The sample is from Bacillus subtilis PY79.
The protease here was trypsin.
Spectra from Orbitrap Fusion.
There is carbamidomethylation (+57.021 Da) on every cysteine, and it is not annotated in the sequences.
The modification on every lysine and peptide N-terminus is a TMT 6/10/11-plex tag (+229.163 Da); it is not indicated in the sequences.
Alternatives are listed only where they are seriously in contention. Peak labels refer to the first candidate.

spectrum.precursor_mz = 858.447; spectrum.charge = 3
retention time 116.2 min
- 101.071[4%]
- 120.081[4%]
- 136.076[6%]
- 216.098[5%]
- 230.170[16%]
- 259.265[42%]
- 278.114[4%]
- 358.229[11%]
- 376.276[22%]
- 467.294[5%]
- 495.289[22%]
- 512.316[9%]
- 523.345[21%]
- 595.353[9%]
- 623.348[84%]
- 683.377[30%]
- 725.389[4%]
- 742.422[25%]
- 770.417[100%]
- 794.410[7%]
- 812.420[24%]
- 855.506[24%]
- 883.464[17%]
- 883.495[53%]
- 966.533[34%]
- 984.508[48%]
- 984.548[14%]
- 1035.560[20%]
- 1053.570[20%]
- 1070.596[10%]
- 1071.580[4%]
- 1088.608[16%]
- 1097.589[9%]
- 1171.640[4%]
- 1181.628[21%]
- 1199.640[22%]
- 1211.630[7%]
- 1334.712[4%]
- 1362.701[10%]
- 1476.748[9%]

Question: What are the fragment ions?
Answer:
376.276 y1 +K
523.345 y2 +F
683.377 y3 +C
812.420 y4 +E
883.464 y5 +A
984.508 y6 +T
1097.589 y7 +I
1211.630 y8 +N
358.229 b1 +Q
495.289 b2 +H
623.348 b3 +Q
770.417 b4 +F
883.495 b5 +I
984.548 b6 +T
1071.580 b7 +S
1199.640 b8 +Q
1362.701 b9 +Y
1476.748 b10 +N
794.410 y4-18
966.533 b6-18
1053.570 b7-18
1181.628 b8-18
467.294 a2
595.353 a3
742.422 a4
855.506 a5
1171.640 a8
1334.712 a9
216.098 internal-SQ
278.114 internal-YN
101.071 immonium Q
120.081 immonium F
136.076 immonium Y
230.170 intact tag

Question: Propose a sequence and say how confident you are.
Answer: QHQFITSQYNITAECFK
Assignment confidence: almost certain
Competing matches: nothing close

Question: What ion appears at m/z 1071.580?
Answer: Assignment for m/z 1071.580: b7, i.e. the first 7 residues (QHQFITS), charge 1+.